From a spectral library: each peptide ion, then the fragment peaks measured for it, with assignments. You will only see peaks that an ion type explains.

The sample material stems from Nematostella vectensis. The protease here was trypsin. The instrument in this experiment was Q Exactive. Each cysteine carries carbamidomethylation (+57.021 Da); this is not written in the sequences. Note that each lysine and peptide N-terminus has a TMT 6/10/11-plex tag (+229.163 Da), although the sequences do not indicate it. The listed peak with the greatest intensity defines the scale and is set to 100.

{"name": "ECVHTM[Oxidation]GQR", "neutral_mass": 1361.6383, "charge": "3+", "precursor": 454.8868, "mzs": [110.071, 519.242, 544.282, 618.310, 727.373, 590.315, 443.235, 175.118, 755.368, 681.340, 359.212, 230.169, 856.417, 112.087, 491.247, 608.280, 828.422, 133.043, 419.707, 158.092, 507.228, 343.172, 111.073, 239.113, 745.339, 373.174, 364.168, 331.217, 286.150], "intensities": [100, 36, 34, 34, 25, 24, 21, 18, 17, 12, 10, 9, 7, 7, 6, 6, 5, 5, 5, 5, 3, 3, 3, 2, 2, 2, 2, 2, 2], "ann": ["immonium H", "b2", "y5-64", "b3", "a4", "a3", "y4-64", "y1", "b4", "y6-64", "b1", "whole tag", "b5", "immonium R-17", "a2", "y5", "a5", "immonium C(cam)", "b5-18(2+)", "y1-17", "y4", "y3-17", "immonium H M+1", "int(HT)", "y6", "y6(2+)", "y6-18(2+)", "a1", "y2-17"]}
Conf.: 99%

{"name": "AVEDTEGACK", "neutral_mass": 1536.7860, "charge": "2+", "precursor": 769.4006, "mzs": [230.170, 644.344, 301.206, 894.452, 664.363, 400.275, 536.305, 376.275, 1138.521, 529.317, 1237.590, 874.433, 273.212, 1009.480, 1002.491, 793.406, 931.455, 372.280, 745.392, 1162.524, 607.342, 846.438, 501.322, 1120.511, 974.503, 1134.529, 775.397, 717.398, 856.423, 991.466], "intensities": [100, 58, 53, 44, 35, 29, 22, 22, 22, 20, 20, 20, 19, 18, 14, 12, 12, 11, 10, 8, 7, 6, 5, 4, 4, 4, 3, 3, 3, 2], "ann": ["whole tag", "b4", "b1", "y6", "y4", "b2", "y2", "y1", "y8", "b3", "y9", "b6", "a1", "y7", "b8", "y5", "b7", "a2", "b5", "b9", "y3", "a6", "a3", "y8-18", "a8", "a9", "y5-18", "a5", "b6-18", "y7-18"]}
Conf.: 99%

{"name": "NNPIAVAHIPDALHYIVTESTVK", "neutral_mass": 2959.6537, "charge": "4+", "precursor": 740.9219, "mzs": [110.071, 1046.592, 1555.874, 909.535, 1159.675, 376.275, 893.512, 1692.934, 838.496, 663.422, 992.583, 458.255, 1442.791, 668.391, 475.343, 136.075, 576.390, 230.169, 792.464, 697.328, 555.308, 1855.995, 1105.664, 534.266, 640.396, 284.123, 1018.596, 1664.939, 1527.880, 1371.756, 223.155, 251.150, 301.129, 322.186, 1268.725, 209.103, 181.108, 1801.978, 1131.681, 414.212, 273.134, 1828.003, 213.086, 774.452, 1969.080, 1405.783], "intensities": [100, 25, 24, 22, 22, 18, 16, 15, 14, 14, 11, 10, 10, 10, 9, 8, 7, 7, 7, 7, 6, 6, 5, 5, 5, 5, 4, 4, 4, 4, 3, 3, 3, 3, 3, 3, 2, 2, 2, 2, 2, 2, 2, 2, 1, 1], "ann": ["immonium H", "b8", "b13", "b7", "b9", "y1", "y6", "b14", "b6", "y4", "y7", "b2", "b12", "b4", "y2", "immonium Y", "y3", "whole tag", "y5", "int(PDALHY)", "b3", "b15", "y8", "int(PDALH)", "a4", "int(PDA)", "a8", "a14", "a13", "b11", "int(HI-28)", "int(HI)", "int(HY)", "int(AHI)", "y9", "int(AH)", "int(AH-28)", "y14", "a9", "int(LHY)", "int(HY-28)", "a15", "int(PD)", "y5-18", "b16", "y10"]}
Conf.: 99%

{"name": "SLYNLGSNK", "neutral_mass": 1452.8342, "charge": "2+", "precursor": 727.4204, "mzs": [230.170, 317.201, 376.275, 634.370, 707.390, 430.286, 861.497, 593.348, 729.444, 1024.557, 820.476, 747.454, 577.349, 402.290, 136.075, 490.317, 1078.571, 1137.643, 792.480, 877.495, 565.353], "intensities": [100, 19, 18, 17, 16, 15, 12, 11, 10, 10, 8, 7, 6, 6, 5, 5, 4, 4, 4, 4, 3], "ann": ["whole tag", "b1", "y1", "y4", "b4", "b2", "y6", "b3", "y5-18", "y7", "b5", "y5", "y3", "a2", "immonium Y", "y2", "b8", "y8", "a5", "b6", "a3"]}
Conf.: 90%

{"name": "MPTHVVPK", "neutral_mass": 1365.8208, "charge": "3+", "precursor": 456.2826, "mzs": [110.071, 473.327, 696.368, 559.310, 668.373, 376.275, 230.170, 678.358, 541.299, 361.210, 572.395, 795.437, 531.315, 767.441, 458.262, 333.215, 671.463, 209.139, 554.385, 237.134], "intensities": [100, 91, 66, 49, 42, 22, 17, 16, 14, 13, 12, 7, 4, 3, 2, 2, 2, 2, 1, 1], "ann": ["immonium H", "y2", "b4", "b3", "a4", "y1", "whole tag", "b4-18", "b3-18", "b1", "y3", "b5", "a3", "a5", "b2", "a1", "y4", "int(HV-28)", "y3-18", "int(HV)"]}
Conf.: 99%